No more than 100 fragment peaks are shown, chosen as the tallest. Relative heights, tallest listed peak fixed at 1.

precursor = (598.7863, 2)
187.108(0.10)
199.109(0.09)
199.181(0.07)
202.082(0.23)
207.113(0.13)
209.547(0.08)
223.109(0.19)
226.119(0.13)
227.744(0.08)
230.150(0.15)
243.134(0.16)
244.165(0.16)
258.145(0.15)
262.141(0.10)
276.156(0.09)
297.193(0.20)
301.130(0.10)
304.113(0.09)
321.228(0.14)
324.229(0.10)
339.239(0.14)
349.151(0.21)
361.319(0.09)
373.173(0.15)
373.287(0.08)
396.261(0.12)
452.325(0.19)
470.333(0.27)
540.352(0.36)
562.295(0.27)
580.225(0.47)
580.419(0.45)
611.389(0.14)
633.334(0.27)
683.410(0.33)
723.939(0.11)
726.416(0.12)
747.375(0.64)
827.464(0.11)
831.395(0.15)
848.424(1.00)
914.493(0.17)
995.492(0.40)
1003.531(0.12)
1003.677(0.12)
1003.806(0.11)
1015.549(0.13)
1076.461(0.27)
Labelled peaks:
m/z 562.295: y5
m/z 633.334: y6 +A
m/z 747.375: y7 +N
m/z 848.424: y8 +T
m/z 995.492: y9 +F
m/z 202.082: b2 +NS
m/z 349.151: b3 +F
m/z 831.395: y8-NH3
Candidate peptides: {"NSFTNATTNAR": "99%"}
Modified residues: none
Formula: C48H77N17O19
Bonds covered: 5 of 10
Source protein: Heat shock transcription factor (HSF1, P10961)
Protein positions: 457-467
Species: Saccharomyces cerevisiae
Measured neutral mass: 1195.558 Da

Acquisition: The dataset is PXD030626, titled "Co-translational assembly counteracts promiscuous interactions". Biological source: Saccharomyces cerevisiae. The proteins were cleaved with trypsin. Tandem mass spectra were obtained on Orbitrap Fusion Lumos. Fragment m/z values are singly charged equivalents where a charge could be assigned, and as recorded otherwise.